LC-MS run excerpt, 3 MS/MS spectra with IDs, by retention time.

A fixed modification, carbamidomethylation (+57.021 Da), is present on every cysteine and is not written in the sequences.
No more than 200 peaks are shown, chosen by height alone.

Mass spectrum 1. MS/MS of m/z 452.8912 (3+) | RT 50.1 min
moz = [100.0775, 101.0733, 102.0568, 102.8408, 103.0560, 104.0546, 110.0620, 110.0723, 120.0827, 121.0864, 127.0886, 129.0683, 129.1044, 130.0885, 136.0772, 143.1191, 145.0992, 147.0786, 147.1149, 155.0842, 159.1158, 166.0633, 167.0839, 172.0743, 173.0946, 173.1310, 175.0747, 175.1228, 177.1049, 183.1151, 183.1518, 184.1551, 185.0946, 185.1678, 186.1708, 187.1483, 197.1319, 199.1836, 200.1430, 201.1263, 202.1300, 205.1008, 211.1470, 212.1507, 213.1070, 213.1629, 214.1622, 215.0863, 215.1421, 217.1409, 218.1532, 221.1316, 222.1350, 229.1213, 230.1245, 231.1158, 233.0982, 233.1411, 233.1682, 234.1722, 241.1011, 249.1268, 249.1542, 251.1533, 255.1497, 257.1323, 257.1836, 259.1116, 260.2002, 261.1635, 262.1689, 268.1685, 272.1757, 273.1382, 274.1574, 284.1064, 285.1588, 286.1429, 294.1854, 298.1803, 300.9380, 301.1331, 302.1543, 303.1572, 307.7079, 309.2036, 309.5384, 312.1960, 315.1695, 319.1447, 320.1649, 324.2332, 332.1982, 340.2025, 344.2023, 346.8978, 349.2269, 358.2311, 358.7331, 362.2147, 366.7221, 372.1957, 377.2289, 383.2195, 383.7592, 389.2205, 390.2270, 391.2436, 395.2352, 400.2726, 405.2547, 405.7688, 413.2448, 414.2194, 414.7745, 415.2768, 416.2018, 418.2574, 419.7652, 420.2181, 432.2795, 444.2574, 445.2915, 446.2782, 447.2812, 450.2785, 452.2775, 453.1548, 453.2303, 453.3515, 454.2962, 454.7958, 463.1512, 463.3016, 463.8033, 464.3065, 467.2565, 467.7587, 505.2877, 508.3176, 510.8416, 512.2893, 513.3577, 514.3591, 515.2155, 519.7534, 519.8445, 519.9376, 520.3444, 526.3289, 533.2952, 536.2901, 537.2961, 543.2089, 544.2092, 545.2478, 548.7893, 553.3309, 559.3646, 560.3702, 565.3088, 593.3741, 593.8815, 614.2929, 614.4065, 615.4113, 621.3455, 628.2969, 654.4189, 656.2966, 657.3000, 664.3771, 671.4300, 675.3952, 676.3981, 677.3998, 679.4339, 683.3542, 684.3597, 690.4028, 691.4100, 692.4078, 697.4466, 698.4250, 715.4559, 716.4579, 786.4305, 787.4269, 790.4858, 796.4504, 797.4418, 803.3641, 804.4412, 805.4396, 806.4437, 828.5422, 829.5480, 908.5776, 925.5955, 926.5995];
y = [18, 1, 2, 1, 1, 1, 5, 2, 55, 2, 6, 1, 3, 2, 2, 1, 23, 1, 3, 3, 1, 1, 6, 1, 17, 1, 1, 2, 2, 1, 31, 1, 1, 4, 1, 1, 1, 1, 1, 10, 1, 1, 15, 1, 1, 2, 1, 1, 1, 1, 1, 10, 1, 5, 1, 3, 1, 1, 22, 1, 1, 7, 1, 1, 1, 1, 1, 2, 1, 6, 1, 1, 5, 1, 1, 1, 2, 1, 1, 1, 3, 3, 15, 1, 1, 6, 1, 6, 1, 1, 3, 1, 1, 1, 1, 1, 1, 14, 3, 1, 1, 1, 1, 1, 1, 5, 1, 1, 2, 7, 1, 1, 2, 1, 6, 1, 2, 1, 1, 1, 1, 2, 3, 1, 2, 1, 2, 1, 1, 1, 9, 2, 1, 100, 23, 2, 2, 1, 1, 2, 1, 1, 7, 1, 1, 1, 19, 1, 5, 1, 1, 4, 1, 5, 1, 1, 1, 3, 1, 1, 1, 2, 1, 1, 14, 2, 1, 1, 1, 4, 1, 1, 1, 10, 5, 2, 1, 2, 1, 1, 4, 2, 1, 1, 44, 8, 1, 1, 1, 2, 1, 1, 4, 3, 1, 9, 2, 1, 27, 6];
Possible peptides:
1. EMYHLFFGNAK (almost certain)
Measured neutral mass: 1355.652 Da
Explained peaks: 147.1149 -> y1+; 218.1532 -> y2+; 332.1982 -> y3+; 389.2205 -> y4+; 536.2901 -> y5+; 683.3542 -> y6+; 796.4504 -> y7+; 467.2565 -> y8++; 548.7893 -> y9++; 129.1044 -> y1-H2O+; 130.0885 -> y1-NH3+; 200.1430 -> y2-H2O+; 201.1263 -> y2-NH3+; 315.1695 -> y3-NH3+; 372.1957 -> y4-NH3+; 543.2089 -> b4-H2O+; 656.2966 -> b5-H2O+; 803.3641 -> b6-H2O+; 102.0568 -> a1+; 233.0982 -> a2+; 104.0546 -> Imm-M; 110.0723 -> Imm-H; 120.0827 -> Imm-F; 136.0772 -> Imm-Y; 121.0864 -> Imm-F isotope; 202.1300 -> y2-NH3+ isotope; 390.2270 -> y4+ isotope; 467.7587 -> y8++ isotope; 537.2961 -> y5+ isotope; 544.2092 -> b4-H2O+ isotope; 657.3000 -> b5-H2O+ isotope; 684.3597 -> y6+ isotope
Probable co-eluting peptide: ATFLPLTTIKPR, charge 3, m/z 453.29; its peaks: 173.0946 -> b2+; 175.1228 -> y1+; 272.1757 -> y2+; 320.1649 -> b3+; 400.2726 -> y3+; 513.3577 -> y4+; 614.4065 -> y5+; 715.4559 -> y6+; 828.5422 -> y7+; 925.5955 -> y8+

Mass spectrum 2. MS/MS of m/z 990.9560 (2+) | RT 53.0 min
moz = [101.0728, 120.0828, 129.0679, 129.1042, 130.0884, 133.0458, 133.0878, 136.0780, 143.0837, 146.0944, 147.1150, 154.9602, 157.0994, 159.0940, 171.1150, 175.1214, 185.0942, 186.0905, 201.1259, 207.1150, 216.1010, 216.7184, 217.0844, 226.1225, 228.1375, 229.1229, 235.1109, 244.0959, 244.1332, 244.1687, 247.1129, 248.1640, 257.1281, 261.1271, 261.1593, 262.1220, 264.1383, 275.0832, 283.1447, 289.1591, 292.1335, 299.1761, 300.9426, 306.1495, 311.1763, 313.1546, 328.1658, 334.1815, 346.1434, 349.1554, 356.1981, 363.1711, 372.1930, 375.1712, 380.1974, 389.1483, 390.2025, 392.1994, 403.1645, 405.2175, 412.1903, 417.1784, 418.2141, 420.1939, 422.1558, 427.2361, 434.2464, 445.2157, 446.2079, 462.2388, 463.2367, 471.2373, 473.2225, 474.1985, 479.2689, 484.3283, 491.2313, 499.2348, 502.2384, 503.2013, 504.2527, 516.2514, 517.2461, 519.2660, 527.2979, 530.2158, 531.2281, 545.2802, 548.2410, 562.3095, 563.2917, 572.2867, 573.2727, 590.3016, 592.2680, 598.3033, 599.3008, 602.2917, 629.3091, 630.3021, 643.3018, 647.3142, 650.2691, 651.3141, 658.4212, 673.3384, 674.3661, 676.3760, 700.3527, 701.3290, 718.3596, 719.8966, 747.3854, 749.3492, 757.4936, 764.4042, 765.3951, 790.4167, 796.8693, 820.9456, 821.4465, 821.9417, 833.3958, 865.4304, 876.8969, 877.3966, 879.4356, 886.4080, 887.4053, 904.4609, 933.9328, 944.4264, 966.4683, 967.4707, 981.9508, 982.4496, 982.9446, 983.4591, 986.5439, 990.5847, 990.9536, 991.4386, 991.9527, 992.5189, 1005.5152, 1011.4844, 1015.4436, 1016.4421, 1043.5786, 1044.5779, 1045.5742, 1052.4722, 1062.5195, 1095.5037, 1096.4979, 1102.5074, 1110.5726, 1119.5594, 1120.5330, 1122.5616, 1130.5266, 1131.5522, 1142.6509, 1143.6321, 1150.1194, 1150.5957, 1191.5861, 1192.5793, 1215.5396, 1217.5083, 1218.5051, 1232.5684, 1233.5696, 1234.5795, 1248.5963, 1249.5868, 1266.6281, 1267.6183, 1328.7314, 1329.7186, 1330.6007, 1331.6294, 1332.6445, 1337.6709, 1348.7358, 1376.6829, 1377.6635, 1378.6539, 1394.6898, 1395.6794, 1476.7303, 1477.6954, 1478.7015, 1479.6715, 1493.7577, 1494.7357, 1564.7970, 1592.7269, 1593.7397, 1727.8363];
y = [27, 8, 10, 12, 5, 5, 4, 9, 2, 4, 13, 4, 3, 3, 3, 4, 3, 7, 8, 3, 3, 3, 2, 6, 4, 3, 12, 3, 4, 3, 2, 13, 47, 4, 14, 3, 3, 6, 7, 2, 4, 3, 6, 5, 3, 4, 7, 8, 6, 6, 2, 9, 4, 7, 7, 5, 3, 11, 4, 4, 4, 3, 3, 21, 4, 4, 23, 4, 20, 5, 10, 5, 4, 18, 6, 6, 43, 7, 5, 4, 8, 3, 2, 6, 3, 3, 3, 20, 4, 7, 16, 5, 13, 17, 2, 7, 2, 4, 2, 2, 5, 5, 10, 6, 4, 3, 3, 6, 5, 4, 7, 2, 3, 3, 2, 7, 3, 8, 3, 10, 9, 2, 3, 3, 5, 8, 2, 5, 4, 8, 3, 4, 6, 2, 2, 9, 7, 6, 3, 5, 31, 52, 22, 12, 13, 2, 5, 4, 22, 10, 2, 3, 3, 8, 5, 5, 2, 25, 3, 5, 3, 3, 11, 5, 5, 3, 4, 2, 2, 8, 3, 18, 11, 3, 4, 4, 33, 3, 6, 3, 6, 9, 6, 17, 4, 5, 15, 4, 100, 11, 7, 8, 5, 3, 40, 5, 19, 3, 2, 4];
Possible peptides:
1. DICNFVHESDLFNENK (highly likely)
From protein: DNA phosphorothioation-dependent restriction protein DptF (dptF, A0A1D2LKS2) | Protein's organism: Brochothrix thermosphacta | Measured neutral mass: 1979.897 Da
Explained peaks: 147.1150 -> y1+; 261.1593 -> y2+; 390.2025 -> y3+; 504.2527 -> y4+; 651.3141 -> y5+; 764.4042 -> y6+; 879.4356 -> y7+; 966.4683 -> y8+; 1095.5037 -> y9+; 1232.5684 -> y10+; 1331.6294 -> y11+; 876.8969 -> y14++; 229.1229 -> b2+; 389.1483 -> b3+; 503.2013 -> b4+; 650.2691 -> b5+; 749.3492 -> b6+; 886.4080 -> b7+; 1015.4436 -> b8+; 1217.5083 -> b10+; 1330.6007 -> b11+; 129.1042 -> y1-H2O+; 130.0884 -> y1-NH3+; 244.1332 -> y2-NH3+; 372.1930 -> y3-H2O+; 747.3854 -> y6-NH3+; 1215.5396 -> y10-NH3+; 201.1259 -> a2+; 981.9508 -> precursor-H2O++; 982.4496 -> precursor-NH3++; 990.9536 -> precursor++; 120.0828 -> Imm-F; 133.0458 -> Imm-C(cam); 877.3966 -> y14++ isotope; 887.4053 -> b7+ isotope; 967.4707 -> y8+ isotope; 982.9446 -> precursor-NH3++ isotope; 1016.4421 -> b8+ isotope; 1096.4979 -> y9+ isotope; 1218.5051 -> b10+ isotope; 1233.5696 -> y10+ isotope; 1234.5795 -> y10+ 2nd isotope

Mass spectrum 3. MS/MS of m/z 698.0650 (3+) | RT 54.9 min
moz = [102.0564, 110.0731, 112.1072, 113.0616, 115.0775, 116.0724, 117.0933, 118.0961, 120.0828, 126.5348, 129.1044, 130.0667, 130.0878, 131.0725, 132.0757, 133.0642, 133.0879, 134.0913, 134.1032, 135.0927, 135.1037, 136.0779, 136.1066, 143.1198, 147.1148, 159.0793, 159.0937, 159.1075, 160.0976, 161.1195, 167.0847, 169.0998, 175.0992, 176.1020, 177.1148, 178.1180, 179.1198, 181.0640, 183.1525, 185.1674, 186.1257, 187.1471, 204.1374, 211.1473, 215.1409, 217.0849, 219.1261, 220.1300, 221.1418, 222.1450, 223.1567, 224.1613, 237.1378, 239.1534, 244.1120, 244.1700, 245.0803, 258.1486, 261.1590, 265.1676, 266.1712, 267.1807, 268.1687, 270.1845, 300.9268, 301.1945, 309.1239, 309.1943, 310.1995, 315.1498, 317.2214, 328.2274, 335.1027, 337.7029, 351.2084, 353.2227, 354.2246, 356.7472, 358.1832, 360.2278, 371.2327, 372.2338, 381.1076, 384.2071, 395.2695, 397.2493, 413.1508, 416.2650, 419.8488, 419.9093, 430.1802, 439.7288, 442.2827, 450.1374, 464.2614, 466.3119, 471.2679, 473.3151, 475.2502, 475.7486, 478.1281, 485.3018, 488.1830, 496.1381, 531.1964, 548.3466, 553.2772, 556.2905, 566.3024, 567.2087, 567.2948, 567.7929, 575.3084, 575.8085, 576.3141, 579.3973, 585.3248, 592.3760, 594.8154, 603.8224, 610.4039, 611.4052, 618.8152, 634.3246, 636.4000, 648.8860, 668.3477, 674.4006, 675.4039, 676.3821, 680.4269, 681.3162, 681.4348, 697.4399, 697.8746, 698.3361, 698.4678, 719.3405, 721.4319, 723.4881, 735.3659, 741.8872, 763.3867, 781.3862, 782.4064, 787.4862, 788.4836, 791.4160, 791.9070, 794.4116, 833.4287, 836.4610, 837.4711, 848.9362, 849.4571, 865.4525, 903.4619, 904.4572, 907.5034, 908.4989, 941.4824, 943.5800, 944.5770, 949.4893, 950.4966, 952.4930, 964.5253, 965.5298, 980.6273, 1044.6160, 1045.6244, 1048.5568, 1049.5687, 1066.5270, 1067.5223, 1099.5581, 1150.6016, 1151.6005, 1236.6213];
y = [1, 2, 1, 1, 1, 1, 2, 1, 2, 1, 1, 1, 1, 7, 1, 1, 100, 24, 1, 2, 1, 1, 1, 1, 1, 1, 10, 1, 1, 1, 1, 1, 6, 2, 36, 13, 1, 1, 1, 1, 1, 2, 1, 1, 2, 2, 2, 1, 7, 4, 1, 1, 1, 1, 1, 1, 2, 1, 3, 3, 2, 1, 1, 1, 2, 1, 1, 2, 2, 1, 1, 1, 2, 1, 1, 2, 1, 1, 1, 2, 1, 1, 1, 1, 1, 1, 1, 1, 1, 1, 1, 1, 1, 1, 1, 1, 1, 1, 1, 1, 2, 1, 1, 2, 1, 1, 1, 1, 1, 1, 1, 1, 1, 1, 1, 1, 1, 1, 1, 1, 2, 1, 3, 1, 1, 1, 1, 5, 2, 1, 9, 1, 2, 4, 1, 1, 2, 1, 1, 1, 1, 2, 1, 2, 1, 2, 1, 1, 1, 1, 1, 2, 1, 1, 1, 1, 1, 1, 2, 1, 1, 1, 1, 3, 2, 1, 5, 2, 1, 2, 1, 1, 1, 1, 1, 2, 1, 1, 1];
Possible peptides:
1. VGHTGTLDPAVTGVLPIM(+15.99)IGK (highly likely)
From protein: tRNA pseudouridine synthase B (truB, A0A2X0QRZ1) | Protein's organism: Brochothrix thermosphacta | Measured neutral mass: 2091.173 Da
Explained peaks: 147.1148 -> y1+; 204.1374 -> y2+; 317.2214 -> y3+; 464.2614 -> y4+; 674.4006 -> y6+; 337.7029 -> y6++; 787.4862 -> y7+; 943.5800 -> y9+; 553.2772 -> b6+; 439.7288 -> b9++; 949.4893 -> b10+; 475.2502 -> b10++; 1048.5568 -> b11+; 575.3084 -> b12++; 603.8224 -> b13++; 130.0878 -> y1-NH3+; 186.1257 -> y2-H2O+; 610.4039 -> y6-CH4SO+; 723.4881 -> y7-CH4SO+; 980.6273 -> y10-CH4SO+; 763.3867 -> b8-H2O+; 566.3024 -> b12-H2O++; 594.8154 -> b13-H2O++; 964.5253 -> b20-H2O++; 129.1044 -> a2+; 110.0731 -> Imm-H; 475.7486 -> b10++ isotope; 611.4052 -> y6-CH4SO+ isotope; 675.4039 -> y6+ isotope; 788.4836 -> y7+ isotope; 944.5770 -> y9+ isotope; 950.4966 -> b10+ isotope; 1049.5687 -> b11+ isotope

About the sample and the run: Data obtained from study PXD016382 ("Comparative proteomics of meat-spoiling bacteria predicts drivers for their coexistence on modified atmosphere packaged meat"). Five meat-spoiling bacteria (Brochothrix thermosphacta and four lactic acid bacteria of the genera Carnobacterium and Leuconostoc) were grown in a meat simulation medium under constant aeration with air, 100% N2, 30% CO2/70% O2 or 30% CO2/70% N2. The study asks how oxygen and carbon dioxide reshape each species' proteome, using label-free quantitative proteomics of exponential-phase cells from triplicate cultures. Recorded for this sample: material: bacterial cells; medium: meat simulation medium; time: exponential growth phase. Protein cleavage by trypsin. Mass spectrometer: Q Exactive HF-X. Fragmentation method: HCD.